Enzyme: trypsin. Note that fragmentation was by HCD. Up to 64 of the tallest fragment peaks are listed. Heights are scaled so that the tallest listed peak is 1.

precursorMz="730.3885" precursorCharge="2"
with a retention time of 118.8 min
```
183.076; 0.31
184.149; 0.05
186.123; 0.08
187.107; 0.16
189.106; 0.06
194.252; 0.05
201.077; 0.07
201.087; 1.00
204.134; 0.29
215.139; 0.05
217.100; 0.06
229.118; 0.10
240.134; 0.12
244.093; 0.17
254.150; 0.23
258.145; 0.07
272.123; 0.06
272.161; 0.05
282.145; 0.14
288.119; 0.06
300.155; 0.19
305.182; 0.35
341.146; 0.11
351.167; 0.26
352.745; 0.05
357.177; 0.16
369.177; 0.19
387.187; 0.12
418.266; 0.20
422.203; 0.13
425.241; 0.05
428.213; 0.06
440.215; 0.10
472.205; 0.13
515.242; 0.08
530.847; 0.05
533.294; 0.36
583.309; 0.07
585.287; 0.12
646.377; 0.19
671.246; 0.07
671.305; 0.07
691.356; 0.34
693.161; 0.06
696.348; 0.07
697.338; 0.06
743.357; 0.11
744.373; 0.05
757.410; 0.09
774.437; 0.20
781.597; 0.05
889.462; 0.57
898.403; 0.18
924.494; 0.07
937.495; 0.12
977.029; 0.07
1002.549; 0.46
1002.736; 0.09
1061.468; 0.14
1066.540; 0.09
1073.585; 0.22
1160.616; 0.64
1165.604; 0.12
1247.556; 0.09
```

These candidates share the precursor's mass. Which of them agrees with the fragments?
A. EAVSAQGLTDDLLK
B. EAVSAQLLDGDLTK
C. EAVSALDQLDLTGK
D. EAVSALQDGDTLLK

Choice C (EAVSALDQLDLTGK). Count of matched b and y ions: 6 for A, 7 for B, 13 for C and 8 for D.

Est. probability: 99%
Ions assigned: {"b2-18": 183.076, "y2-18": 186.123, "y2-17": 187.107, "b2": 201.087, "y2": 204.134, "int. LT": 215.139, "int. LD": 229.118, "int. AVS-18": 240.134, "int. DQ": 244.093, "int. AVS": 258.145, "a3": 272.161, "b3-18": 282.145, "b3": 300.155, "y3": 305.182, "int. LDQ": 357.177, "b4-18": 369.177, "b4": 387.187, "y4": 418.266, "int. ALDQ": 428.213, "b5-18": 440.215, "int. DQLD": 472.205, "y5": 533.294, "y6": 646.377, "y7-17": 757.410, "y7": 774.437, "y8": 889.462, "y9": 1002.549, "y10": 1073.585, "y11": 1160.616}
Likely co-fragmented peptide: VNWYSDGGFPYR (2+), giving y6 696.348, y8 898.403, y9 1061.468, y10 1247.556